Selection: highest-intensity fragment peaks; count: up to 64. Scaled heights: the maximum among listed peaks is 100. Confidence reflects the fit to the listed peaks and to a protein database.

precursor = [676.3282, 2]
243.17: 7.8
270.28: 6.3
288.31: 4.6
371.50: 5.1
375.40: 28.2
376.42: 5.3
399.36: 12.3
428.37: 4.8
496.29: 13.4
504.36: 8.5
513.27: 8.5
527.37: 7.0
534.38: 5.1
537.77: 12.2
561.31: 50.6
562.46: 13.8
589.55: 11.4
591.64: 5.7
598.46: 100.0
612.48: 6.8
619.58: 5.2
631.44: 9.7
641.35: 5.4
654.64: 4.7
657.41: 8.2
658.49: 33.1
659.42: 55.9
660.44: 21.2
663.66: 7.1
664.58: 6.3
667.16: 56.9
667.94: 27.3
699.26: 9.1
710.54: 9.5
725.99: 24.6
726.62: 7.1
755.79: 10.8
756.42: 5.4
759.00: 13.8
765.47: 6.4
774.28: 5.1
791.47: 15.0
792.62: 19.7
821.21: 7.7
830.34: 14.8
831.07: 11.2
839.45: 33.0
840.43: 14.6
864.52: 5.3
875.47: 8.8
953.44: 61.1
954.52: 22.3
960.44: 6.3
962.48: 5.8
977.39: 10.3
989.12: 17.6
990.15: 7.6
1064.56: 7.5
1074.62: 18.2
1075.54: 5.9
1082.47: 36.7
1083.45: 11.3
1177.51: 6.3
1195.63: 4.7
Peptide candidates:
- GVLENYDGESLR (99%)
Modifications: none
Elemental formula: C57H90N16O22
Monoisotopic mass: 1350.6416 Da
Backbone bonds with an ion: 8 of 11
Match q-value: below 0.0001
Neutral mass: 1350.642 Da
Assigned peaks:
ion	m/z
y2	288.31
y3	375.40
y4	504.36
y5	561.31
y7	839.45
y8	953.44
y9	1082.47
y10	1195.63
y10^2	598.46
b4	399.36
b5	513.27
b7	791.47
b9	977.39
b5-NH3	496.29
b7-NH3	774.28
b8-H2O	830.34
b9-NH3	960.44
b6-NH3 or y6-NH3	659.42
precursor-H2O^2	667.16
y3 13C	376.42
y5 13C	562.46
y7 13C	840.43
y8 13C	954.52
y9 13C	1083.45

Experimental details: The study covers Bathymodiolus thermophilus and Bathymodiolus azoricus. Sample details: material: gill tissue. The digest was prepared with trypsin. Low-resolution MS/MS; allow 0.5 m/z on fragment masses.